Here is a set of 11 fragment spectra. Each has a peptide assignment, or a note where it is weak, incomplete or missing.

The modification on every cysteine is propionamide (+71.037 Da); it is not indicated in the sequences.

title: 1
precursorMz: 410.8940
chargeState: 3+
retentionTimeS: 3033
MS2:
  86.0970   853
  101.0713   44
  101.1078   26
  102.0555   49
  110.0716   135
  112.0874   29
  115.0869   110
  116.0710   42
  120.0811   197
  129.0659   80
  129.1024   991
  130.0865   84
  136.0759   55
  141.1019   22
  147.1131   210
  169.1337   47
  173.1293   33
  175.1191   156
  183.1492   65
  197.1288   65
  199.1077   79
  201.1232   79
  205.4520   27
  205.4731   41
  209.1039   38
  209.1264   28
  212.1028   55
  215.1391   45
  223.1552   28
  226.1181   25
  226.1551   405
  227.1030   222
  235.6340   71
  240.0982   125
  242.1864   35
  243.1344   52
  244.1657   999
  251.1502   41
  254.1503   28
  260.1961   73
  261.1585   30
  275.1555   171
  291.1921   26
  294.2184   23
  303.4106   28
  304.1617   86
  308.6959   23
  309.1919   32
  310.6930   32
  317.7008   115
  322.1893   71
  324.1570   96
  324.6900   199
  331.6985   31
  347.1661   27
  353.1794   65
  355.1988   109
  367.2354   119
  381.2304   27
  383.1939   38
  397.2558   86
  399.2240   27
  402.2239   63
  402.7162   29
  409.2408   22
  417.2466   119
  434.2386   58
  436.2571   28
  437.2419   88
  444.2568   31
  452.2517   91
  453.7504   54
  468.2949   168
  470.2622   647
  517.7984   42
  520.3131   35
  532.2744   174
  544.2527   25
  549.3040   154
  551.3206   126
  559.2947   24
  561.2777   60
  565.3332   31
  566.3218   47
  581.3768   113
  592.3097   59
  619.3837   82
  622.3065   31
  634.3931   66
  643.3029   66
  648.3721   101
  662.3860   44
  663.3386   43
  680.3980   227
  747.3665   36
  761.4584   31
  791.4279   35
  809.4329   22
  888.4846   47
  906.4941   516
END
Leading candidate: IKLESQDLER
How sure: 90%
Explained intensity: 16% | Taxon: Homo sapiens
Matched peaks: 175.1191 (y1), 304.1617 (y2), 417.2466 (y3), 209.1264 (y3^2+), 532.2744 (y4), 747.3665 (y6), 559.2947 (y9^2+), 242.1864 (b2), 643.3029 (y5-NH3), 169.1337 (b3-H2O^2+), 86.0970 (Imm-L/I), 101.0713 (Imm-Q), 101.1078 (Imm-K), 102.0555 (Imm-E), 112.0874 (Imm-R-NH3)

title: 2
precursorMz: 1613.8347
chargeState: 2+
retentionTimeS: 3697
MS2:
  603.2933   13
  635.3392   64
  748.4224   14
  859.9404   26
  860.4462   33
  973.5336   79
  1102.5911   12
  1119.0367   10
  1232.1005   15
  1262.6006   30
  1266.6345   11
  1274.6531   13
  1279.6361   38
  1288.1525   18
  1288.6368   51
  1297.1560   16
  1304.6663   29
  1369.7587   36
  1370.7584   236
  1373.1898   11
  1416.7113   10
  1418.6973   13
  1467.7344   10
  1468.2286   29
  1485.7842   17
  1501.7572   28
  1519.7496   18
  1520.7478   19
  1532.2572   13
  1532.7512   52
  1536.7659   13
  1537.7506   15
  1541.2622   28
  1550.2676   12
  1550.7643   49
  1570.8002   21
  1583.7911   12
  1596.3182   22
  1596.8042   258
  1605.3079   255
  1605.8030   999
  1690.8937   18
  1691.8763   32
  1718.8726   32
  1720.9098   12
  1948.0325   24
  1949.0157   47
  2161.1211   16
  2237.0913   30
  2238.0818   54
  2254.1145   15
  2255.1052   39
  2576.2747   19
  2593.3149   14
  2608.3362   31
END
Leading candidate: QPAVSHPGHRPDKEPNLTYEPQLPYVEK
How sure: 60%
Matched peaks: 635.3392 (y5), 748.4224 (y6), 973.5336 (y8), 1102.5911 (y9), 1690.8937 (y14), 1948.0325 (y16), 1279.6361 (b12), 1536.7659 (b14), 2254.1145 (b20), 1541.2622 (y27-NH3^2+), 603.2933 (b6-NH3), 1262.6006 (b12-NH3), 1519.7496 (b14-NH3), 2237.0913 (b20-NH3), 1119.0367 (b20-NH3^2+), 1288.1525 (b23-NH3^2+), 1467.7344 (b26-NH3^2+), 1532.2572 (b27-NH3^2+), 1605.3079 (precursor-NH3^2+), 1468.2286 (b26-NH3^2+ isotope), 1520.7478 (b14-NH3 isotope), 2238.0818 (b20-NH3 isotope), 2255.1052 (b20 isotope)

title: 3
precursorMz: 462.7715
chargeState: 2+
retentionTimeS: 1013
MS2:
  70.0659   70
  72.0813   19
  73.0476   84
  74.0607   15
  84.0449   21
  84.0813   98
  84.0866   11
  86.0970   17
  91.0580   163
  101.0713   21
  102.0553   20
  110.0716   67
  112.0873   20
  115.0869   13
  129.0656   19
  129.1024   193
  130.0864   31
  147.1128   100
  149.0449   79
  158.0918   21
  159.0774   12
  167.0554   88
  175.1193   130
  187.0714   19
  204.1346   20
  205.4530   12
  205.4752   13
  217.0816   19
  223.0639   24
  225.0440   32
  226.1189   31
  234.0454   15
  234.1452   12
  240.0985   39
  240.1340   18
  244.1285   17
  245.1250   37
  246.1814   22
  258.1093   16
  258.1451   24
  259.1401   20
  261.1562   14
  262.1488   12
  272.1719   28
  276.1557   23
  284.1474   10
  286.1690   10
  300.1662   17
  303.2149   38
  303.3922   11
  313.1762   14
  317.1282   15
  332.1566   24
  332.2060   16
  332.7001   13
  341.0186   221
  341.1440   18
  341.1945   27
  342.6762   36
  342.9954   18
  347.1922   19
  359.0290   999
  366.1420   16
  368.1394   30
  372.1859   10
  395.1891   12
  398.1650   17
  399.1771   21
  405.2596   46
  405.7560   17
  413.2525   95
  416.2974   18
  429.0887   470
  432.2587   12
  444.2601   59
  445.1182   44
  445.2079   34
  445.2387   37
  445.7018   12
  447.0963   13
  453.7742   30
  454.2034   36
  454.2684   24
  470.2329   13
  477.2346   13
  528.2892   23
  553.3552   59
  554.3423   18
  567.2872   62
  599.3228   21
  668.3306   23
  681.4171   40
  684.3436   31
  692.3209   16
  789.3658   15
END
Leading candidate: DKQHLKR
How sure: 90%
Explained intensity: 15% | Taxon: Homo sapiens
Matched peaks: 175.1193 (y1), 303.2149 (y2), 416.2974 (y3), 553.3552 (y4), 681.4171 (y5), 405.2596 (y6^2+), 244.1285 (b2), 372.1859 (b3), 158.0918 (y1-NH3), 332.7001 (y5-NH3^2+), 226.1189 (b2-H2O), 453.7742 (precursor-H2O^2+), 84.0449 (Imm-Q-NH3), 84.0813 (Imm-K-NH3), 86.0970 (Imm-L/I), 101.0713 (Imm-Q), 110.0716 (Imm-H), 112.0873 (Imm-R-NH3)

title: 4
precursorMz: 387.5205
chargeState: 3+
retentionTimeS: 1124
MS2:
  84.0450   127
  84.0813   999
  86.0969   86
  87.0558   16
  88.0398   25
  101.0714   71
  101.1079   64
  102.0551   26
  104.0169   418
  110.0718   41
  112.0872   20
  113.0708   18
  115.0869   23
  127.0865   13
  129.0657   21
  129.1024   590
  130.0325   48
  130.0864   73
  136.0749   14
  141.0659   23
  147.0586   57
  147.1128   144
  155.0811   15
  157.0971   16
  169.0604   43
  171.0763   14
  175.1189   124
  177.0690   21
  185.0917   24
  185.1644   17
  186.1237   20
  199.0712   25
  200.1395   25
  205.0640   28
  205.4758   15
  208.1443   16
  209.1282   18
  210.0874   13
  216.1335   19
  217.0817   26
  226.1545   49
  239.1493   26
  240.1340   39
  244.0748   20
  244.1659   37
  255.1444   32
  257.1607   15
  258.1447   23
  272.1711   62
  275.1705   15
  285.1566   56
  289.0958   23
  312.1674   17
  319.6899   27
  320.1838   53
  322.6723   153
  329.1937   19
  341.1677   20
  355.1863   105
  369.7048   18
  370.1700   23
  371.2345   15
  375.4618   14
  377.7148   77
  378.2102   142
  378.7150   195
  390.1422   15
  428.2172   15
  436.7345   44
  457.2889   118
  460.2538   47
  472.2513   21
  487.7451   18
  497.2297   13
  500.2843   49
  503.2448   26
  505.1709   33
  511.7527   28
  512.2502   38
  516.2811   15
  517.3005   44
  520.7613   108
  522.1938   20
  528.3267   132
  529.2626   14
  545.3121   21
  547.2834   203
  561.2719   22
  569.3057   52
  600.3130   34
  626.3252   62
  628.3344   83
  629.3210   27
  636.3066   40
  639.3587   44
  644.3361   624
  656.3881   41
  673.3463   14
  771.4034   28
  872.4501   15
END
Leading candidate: CNTDQAGRPK
How sure: 90%
Explained intensity: 42% | Taxon: Homo sapiens
Matched peaks: 147.1128 (y1), 244.1659 (y2), 457.2889 (y4), 528.3267 (y5), 656.3881 (y6), 771.4034 (y7), 872.4501 (y8), 436.7345 (y8^2+), 289.0958 (b2), 390.1422 (b3), 505.1709 (b4), 129.1024 (y1-H2O), 130.0864 (y1-NH3), 226.1545 (y2-H2O), 639.3587 (y6-NH3), 320.1838 (y6-NH3^2+), 428.2172 (y8-NH3^2+), 147.0586 (a1), 84.0450 (Imm-Q-NH3), 84.0813 (Imm-K-NH3), 87.0558 (Imm-N), 88.0398 (Imm-D), 101.0714 (Imm-Q), 101.1079 (Imm-K), 112.0872 (Imm-R-NH3)

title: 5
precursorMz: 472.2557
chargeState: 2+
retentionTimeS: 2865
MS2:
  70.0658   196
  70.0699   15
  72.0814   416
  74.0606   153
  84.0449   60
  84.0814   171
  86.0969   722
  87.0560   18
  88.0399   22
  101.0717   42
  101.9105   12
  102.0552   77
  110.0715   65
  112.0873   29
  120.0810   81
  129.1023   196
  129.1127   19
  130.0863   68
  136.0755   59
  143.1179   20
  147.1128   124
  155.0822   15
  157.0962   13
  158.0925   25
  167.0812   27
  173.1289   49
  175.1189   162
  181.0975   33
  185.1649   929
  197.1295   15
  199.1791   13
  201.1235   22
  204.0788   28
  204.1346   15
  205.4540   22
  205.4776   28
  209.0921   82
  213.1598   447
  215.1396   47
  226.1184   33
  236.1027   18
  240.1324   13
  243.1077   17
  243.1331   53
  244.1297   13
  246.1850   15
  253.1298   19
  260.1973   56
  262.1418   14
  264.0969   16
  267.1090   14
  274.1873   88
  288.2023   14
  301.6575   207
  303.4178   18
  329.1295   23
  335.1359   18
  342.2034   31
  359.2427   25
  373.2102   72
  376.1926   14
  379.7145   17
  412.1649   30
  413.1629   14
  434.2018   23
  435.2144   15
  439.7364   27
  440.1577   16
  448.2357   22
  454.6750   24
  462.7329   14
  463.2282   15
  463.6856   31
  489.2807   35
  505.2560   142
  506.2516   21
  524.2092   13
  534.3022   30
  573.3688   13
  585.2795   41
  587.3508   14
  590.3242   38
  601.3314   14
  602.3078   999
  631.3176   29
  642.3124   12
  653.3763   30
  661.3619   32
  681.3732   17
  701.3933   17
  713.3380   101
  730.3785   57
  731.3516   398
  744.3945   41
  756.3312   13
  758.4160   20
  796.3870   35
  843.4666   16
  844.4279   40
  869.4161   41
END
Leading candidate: VIEPGCVR
How sure: 99%
Explained intensity: 68% | Taxon: Homo sapiens
Matched peaks: 175.1189 (y1), 274.1873 (y2), 448.2357 (y3), 505.2560 (y4), 253.1298 (y4^2+), 602.3078 (y5), 301.6575 (y5^2+), 731.3516 (y6), 844.4279 (y7), 213.1598 (b2), 342.2034 (b3), 158.0925 (y1-NH3), 585.2795 (y5-NH3), 713.3380 (y6-H2O), 185.1649 (a2), 155.0822 (PG internal), 215.1396 (IE-CO internal), 243.1331 (IE internal), 329.1295 (PGC internal), 70.0658 (Imm-P), 72.0814 (Imm-V), 84.0449 (Imm-E-H2O), 86.0969 (Imm-L/I), 102.0552 (Imm-E), 112.0873 (Imm-R-NH3), 129.1127 (Imm-R)

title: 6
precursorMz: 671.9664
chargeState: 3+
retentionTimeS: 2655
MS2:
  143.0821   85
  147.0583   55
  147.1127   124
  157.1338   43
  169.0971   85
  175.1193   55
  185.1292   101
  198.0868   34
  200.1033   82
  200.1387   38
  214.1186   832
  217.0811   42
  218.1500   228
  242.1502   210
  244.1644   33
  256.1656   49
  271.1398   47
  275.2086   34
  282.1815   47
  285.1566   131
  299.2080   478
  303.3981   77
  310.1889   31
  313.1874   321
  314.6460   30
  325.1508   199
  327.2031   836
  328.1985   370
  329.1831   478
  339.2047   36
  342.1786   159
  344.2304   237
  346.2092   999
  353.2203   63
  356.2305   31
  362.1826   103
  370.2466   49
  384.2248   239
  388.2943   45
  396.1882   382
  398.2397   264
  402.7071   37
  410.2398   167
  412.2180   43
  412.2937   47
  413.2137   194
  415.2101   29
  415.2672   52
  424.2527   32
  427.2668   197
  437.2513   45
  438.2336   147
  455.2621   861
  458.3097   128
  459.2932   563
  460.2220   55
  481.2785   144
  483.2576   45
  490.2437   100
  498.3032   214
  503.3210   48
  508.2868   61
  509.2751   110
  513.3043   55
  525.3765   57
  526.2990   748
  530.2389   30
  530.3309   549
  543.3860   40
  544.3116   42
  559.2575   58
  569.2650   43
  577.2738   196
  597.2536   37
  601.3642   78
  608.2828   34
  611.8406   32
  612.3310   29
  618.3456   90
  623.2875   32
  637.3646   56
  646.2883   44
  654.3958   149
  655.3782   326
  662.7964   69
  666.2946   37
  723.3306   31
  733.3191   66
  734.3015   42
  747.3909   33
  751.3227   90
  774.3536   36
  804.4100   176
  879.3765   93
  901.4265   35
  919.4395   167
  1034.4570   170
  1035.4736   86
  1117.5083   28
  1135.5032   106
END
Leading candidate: [-17.0265]-QLHQSCQTDDGEDDLKK
How sure: 90%
Explained intensity: 13% | Taxon: Homo sapiens
Matched peaks: 147.1127 (y1), 275.2086 (y2), 388.2943 (y3), 503.3210 (y4), 618.3456 (y5), 747.3909 (y6), 804.4100 (y7), 402.7071 (y7^2+), 919.4395 (y8), 460.2220 (y8^2+), 1034.4570 (y9), 1135.5032 (y10), 362.1826 (b3), 490.2437 (b4), 577.2738 (b5), 751.3227 (b6), 879.3765 (b7), 901.4265 (y8-H2O), 1117.5083 (y10-H2O), 623.2875 (y11-H2O^2+), 559.2575 (b5-H2O), 733.3191 (b6-H2O), 734.3015 (b6-NH3), 666.2946 (precursor-NH3^3+)

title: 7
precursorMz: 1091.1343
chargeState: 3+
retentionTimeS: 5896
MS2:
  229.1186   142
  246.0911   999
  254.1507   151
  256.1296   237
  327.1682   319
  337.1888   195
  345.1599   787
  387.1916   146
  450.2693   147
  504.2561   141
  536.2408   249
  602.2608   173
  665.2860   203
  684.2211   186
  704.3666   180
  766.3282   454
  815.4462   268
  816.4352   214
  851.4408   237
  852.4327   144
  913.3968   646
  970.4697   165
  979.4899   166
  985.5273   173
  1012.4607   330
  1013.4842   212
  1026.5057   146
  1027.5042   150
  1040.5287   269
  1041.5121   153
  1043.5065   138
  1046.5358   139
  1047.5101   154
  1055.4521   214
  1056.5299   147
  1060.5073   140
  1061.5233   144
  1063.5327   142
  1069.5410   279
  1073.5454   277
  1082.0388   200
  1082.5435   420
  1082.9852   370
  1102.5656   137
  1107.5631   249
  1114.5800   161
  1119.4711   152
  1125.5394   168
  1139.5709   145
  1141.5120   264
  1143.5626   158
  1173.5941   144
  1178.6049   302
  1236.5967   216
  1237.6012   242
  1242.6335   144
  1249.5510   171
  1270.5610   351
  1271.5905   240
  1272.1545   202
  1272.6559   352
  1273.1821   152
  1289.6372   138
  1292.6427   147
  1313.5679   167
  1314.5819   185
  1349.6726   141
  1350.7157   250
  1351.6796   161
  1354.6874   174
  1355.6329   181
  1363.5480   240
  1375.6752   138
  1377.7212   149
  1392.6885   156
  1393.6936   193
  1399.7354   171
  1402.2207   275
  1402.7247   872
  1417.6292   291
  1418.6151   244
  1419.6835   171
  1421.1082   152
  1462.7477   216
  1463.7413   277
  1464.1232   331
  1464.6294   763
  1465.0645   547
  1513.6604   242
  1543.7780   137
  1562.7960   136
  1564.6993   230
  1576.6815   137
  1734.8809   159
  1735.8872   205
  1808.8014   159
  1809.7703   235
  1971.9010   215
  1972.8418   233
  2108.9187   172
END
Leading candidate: CAVSDVEMQEHYDEFFEEVFTEMEEK
How sure: 90%
Explained intensity: 29% | Taxon: Homo sapiens
Matched peaks: 536.2408 (y4), 665.2860 (y5), 766.3282 (y6), 913.3968 (y7), 1012.4607 (y8), 1141.5120 (y9), 1270.5610 (y10), 1417.6292 (y11), 1564.6993 (y12), 1808.8014 (y14), 2108.9187 (y16), 1119.4711 (y17^2+), 1313.5679 (y20^2+), 1464.1232 (y23^2+), 1513.6604 (y24^2+), 246.0911 (b2), 345.1599 (b3), 387.1916 (y3-H2O), 1464.6294 (y23^2+ isotope)

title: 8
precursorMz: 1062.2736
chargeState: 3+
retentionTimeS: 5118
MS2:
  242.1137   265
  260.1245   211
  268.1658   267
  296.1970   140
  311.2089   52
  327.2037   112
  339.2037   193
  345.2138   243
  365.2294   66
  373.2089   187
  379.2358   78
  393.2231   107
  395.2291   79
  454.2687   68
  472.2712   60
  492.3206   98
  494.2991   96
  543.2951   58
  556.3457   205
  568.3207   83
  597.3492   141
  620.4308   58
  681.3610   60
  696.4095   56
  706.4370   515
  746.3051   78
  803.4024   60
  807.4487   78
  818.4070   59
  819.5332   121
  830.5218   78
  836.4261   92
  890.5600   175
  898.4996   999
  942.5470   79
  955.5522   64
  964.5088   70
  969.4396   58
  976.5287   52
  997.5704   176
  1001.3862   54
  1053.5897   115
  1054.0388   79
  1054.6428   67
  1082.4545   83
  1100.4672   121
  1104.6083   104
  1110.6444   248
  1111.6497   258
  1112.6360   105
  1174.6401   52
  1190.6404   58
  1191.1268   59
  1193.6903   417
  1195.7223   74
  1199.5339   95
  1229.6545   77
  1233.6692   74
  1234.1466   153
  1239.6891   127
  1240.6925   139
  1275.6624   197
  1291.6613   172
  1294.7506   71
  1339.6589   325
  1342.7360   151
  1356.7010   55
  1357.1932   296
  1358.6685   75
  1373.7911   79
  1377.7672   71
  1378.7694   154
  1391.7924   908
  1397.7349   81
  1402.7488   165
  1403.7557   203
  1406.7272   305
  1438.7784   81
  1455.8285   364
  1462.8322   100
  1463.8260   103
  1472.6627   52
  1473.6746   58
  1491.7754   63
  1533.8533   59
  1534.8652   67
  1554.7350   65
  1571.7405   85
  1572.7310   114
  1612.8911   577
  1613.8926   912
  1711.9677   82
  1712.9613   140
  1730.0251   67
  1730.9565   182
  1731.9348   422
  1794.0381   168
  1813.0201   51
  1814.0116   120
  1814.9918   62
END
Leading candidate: VVQSFSTSKPPAILPVAAPTPVVPSSAPAAVAK
How sure: 90%
Explained intensity: 37% | Taxon: Homo sapiens
Matched peaks: 556.3457 (y6), 898.4996 (y10), 997.5704 (y11), 1193.6903 (y13), 597.3492 (y13^2+), 1294.7506 (y14), 1391.7924 (y15), 1462.8322 (y16), 1533.8533 (y17), 327.2037 (b3), 836.4261 (b8), 964.5088 (b9), 1229.6545 (b12), 1342.7360 (b13), 1455.8285 (b14), 1794.0381 (b18), 1373.7911 (y15-H2O), 1711.9677 (y19-H2O), 1712.9613 (y19-NH3), 1377.7672 (y29-NH3^2+), 543.2951 (b5-H2O), 818.4070 (b8-H2O), 1534.8652 (b15-H2O), 268.1658 (PVA internal), 296.1970 (PVV internal), 339.2037 (PVAA internal), 379.2358 (PPAI internal), 395.2291 (PTPV internal), 492.3206 (PPAIL internal), 494.2991 (PTPVV internal), 1463.8260 (y16 isotope)

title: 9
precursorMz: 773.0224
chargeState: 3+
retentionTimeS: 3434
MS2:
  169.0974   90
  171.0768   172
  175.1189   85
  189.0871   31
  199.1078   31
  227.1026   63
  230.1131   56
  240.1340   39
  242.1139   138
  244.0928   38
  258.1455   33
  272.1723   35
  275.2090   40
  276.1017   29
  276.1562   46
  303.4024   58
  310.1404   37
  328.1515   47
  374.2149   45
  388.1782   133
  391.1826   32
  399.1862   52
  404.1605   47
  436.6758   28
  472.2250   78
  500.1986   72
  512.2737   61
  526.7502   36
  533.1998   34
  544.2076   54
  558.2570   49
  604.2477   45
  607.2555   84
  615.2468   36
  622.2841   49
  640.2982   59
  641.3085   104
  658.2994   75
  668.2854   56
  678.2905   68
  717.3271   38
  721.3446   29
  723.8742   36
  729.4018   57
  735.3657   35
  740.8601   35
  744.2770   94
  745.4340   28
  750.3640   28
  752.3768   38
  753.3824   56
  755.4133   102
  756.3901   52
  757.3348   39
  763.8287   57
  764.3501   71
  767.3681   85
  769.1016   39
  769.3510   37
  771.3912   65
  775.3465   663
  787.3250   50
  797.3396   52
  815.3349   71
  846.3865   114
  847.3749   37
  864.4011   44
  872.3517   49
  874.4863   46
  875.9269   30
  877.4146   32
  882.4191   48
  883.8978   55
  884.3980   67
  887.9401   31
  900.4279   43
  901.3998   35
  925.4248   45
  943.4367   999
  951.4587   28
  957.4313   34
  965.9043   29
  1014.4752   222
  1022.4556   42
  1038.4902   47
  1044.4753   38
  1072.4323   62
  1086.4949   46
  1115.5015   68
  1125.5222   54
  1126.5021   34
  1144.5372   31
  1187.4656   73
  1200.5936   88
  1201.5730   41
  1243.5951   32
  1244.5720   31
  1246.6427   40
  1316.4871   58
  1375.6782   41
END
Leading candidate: STAPETAIECTQAPAPASEDEK
How sure: 99%
Explained intensity: 58% | Taxon: Homo sapiens
Matched peaks: 276.1562 (y2), 391.1826 (y3), 607.2555 (y5), 678.2905 (y6), 775.3465 (y7), 388.1782 (y7^2+), 846.3865 (y8), 943.4367 (y9), 472.2250 (y9^2+), 1014.4752 (y10), 1243.5951 (y12), 622.2841 (y12^2+), 1115.5015 (y21^2+), 189.0871 (b2), 658.2994 (b7), 771.3912 (b8), 900.4279 (b9), 258.1455 (y2-H2O), 757.3348 (y7-H2O), 925.4248 (y9-H2O), 1125.5222 (y11-NH3), 171.0768 (b2-H2O), 242.1139 (b3-H2O), 640.2982 (b7-H2O), 753.3824 (b8-H2O), 882.4191 (b9-H2O), 169.0974 (AP internal), 199.1078 (PE-CO internal), 227.1026 (PE internal), 230.1131 (TQ internal), 240.1340 (APA internal), 276.1017 (CT internal), 310.1404 (PET-H2O internal), 328.1515 (PET internal), 399.1862 (TAPE internal), 404.1605 (CTQ internal), 500.1986 (PASED internal), 512.2737 (PETAI internal), 533.1998 (ECTQ internal)

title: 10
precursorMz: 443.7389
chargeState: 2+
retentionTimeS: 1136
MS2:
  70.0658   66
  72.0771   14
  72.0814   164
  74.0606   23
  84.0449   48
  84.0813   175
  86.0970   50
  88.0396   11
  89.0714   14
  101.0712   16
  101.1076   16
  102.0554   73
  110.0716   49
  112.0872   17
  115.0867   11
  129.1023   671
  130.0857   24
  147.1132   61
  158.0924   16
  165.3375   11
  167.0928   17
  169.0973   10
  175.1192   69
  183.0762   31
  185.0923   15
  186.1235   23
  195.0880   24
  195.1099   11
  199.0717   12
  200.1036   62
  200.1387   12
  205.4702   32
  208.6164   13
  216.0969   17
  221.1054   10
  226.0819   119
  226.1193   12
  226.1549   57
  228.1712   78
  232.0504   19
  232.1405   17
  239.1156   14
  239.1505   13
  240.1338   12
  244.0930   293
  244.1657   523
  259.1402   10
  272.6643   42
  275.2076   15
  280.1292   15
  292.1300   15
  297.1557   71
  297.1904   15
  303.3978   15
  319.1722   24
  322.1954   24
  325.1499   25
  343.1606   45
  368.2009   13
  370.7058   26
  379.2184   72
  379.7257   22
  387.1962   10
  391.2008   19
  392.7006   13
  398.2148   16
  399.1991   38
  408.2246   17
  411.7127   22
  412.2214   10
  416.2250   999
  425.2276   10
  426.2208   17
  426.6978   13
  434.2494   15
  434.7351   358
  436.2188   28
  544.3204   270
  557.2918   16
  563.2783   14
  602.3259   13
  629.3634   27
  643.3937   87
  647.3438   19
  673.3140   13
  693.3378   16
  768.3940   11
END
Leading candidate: ENVKPSGR
How sure: 99%
Explained intensity: 60% | Taxon: Homo sapiens
Matched peaks: 175.1192 (y1), 232.1405 (y2), 319.1722 (y3), 416.2250 (y4), 208.6164 (y4^2+), 544.3204 (y5), 272.6643 (y5^2+), 643.3937 (y6), 322.1954 (y6^2+), 379.2184 (y7^2+), 244.0930 (b2), 343.1606 (b3), 158.0924 (y1-NH3), 398.2148 (y4-H2O), 399.1991 (y4-NH3), 200.1036 (y4-NH3^2+), 370.7058 (y7-NH3^2+), 226.0819 (b2-H2O), 325.1499 (b3-H2O), 102.0554 (a1), 216.0969 (a2), 434.7351 (precursor-H2O^2+), 185.0923 (PS internal), 226.1549 (KP internal), 228.1712 (VK internal), 70.0658 (Imm-P), 72.0814 (Imm-V), 84.0449 (Imm-E-H2O), 84.0813 (Imm-K-NH3), 101.1076 (Imm-K), 112.0872 (Imm-R-NH3)

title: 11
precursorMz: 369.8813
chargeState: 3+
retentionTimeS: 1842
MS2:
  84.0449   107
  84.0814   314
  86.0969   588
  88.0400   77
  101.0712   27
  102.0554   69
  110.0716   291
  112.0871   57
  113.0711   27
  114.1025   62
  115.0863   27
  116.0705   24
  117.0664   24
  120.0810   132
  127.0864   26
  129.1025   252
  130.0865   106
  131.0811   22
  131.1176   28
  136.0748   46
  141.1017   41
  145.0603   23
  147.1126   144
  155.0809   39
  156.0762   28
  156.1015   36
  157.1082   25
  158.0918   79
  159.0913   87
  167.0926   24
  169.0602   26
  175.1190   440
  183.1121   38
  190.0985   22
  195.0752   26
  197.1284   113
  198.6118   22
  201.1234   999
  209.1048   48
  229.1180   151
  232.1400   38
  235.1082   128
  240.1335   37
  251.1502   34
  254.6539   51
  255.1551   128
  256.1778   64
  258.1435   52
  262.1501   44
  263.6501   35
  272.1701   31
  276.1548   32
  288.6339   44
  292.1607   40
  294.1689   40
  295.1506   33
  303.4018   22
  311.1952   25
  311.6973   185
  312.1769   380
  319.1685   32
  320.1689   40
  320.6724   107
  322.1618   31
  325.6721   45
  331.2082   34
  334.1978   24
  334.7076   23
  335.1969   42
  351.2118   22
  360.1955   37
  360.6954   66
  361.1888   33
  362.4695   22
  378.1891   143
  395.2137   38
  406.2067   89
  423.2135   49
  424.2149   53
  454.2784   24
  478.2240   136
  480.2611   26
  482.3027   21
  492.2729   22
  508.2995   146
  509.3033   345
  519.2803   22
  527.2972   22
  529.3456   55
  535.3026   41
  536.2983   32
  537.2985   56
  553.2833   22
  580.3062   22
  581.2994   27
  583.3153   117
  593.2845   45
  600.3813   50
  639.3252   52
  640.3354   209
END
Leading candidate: RVPTEHLQK
How sure: 98%
Explained intensity: 29% | Taxon: Homo sapiens
Matched peaks: 147.1126 (y1), 256.1778 (b2), 454.2784 (b4), 583.3153 (b5), 292.1607 (b5^2+), 360.6954 (b6^2+), 129.1025 (y1-H2O), 130.0865 (y1-NH3), 258.1435 (y2-NH3), 319.1685 (y5-NH3^2+), 120.0810 (b2-NH3^2+), 84.0449 (Imm-E-H2O), 84.0814 (Imm-K-NH3), 86.0969 (Imm-L/I), 101.0712 (Imm-Q), 102.0554 (Imm-E), 110.0716 (Imm-H), 112.0871 (Imm-R-NH3)

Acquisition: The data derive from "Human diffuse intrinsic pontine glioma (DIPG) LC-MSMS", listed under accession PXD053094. Derived from Homo sapiens. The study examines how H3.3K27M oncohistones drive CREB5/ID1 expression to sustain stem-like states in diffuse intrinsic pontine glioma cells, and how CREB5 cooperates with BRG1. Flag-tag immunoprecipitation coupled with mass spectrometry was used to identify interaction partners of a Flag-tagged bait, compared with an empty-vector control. Whole-cell lysates of DIPG cells immunoprecipitated with anti-Flag affinity gel, eluates run on SDS-PAGE, Coomassie-stained bands excised, in-gel digested and analysed by LC-MS/MS on a Q Exactive HF; database search against human UniProt at 1% FDR. The proteins underwent trypsin digestion. Which instrument and fragmentation? Q Exactive HF and HCD.